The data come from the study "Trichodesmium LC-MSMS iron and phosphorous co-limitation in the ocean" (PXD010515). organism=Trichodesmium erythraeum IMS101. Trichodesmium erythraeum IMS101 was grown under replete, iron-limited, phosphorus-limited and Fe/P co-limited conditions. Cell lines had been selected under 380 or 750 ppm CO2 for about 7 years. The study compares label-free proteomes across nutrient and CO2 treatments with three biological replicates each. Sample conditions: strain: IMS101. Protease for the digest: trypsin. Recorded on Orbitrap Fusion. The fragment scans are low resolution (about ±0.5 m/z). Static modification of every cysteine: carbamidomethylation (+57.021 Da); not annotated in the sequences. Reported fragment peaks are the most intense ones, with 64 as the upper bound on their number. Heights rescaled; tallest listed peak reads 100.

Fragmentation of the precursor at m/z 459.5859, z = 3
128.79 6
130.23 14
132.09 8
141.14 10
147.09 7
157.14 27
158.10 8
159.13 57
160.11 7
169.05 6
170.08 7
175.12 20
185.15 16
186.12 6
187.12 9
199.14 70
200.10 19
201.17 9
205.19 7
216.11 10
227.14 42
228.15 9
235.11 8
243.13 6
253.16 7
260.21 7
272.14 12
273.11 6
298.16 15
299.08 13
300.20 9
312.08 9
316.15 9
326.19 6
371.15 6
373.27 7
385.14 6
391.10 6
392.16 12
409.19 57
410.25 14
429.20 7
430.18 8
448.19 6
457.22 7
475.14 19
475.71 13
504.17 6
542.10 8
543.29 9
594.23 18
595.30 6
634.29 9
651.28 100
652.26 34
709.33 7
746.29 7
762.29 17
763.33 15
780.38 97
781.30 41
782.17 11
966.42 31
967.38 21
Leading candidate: LLALWEGGQPHR, 99%
Chemical formula: C63H97N19O16; Calculated monoisotopic mass: 1375.7361 Da; Mass error: -0.1 ppm; Protein: Carotenoid oxygenase (Tery_3212, Q10ZJ3); Residues: 141-152; Organism: Trichodesmium erythraeum; Precursor neutral mass: 1375.736 Da; Order taken from the database: G8-Q9
Fragment ions: 175.12 y1 +R; 312.08 y2 +H; 409.19 y3 +P; 205.19 y3^2; 594.23 y5 +GQ; 651.28 y6 +G; 326.19 y6^2; 780.38 y7 +E; 966.42 y8 +W; 227.14 b2 +LL; 298.16 b3 +A; 634.29 y6-NH3; 762.29 y7-H2O; 199.14 a2; 392.16 b7^2 or y3-NH3; 159.13 imm W; 410.25 y3 13C; 595.30 y5 13C; 652.26 y6 13C; 781.30 y7 13C; 967.38 y8 13C